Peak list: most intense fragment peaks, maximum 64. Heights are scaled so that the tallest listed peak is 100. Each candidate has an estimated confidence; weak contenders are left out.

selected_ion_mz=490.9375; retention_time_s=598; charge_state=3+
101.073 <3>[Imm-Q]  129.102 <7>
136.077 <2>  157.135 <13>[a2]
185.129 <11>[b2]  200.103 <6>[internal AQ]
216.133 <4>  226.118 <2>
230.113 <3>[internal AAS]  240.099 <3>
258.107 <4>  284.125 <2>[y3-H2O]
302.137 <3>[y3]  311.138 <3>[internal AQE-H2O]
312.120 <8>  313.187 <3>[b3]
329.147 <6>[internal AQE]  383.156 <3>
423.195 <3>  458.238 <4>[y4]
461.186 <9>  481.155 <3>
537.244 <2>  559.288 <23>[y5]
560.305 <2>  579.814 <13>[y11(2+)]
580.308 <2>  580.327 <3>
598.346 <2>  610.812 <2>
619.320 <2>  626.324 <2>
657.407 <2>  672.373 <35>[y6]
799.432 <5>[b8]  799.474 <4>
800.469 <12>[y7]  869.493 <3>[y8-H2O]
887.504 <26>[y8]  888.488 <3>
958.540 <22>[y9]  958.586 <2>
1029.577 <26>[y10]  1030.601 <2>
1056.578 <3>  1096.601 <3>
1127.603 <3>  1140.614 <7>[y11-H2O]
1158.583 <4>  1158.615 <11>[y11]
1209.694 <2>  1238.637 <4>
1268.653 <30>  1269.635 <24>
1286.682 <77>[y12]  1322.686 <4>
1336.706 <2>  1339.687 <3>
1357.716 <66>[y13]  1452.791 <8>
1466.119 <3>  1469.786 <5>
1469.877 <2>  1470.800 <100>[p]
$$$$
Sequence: LAQEAASKLTRAPD
Certainty: 99%
Calculated mass: 1469.7838 Da
Precursor error: +4.7 ppm
Matched intensity: 73%
Bond coverage: 11 of 13
From protein: Tumor necrosis factor receptor superfamily member 8 (TNFRSF8, P28908)
Position in protein: 200-213
Species: Homo sapiens
Precursor neutral mass: 1469.791 Da
Residues the ladder does not order: A12-D14

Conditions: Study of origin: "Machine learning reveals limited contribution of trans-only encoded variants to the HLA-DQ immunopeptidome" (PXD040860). Sample: Homo sapiens. Sample conditions: run type: fraction series; strain: IHW09090; material: HLA-homozygous B lymphoblastoid cells; medium: RPMI with 15% fetal bovine serum and sodium pyruvate; extract: HLA-DQ-bound peptides (SPVL3 antibody affinity eluate); fraction: RP-HPLC fraction 17. No protease digestion was performed before the peptides were measured. Instrument = TripleTOF 5600.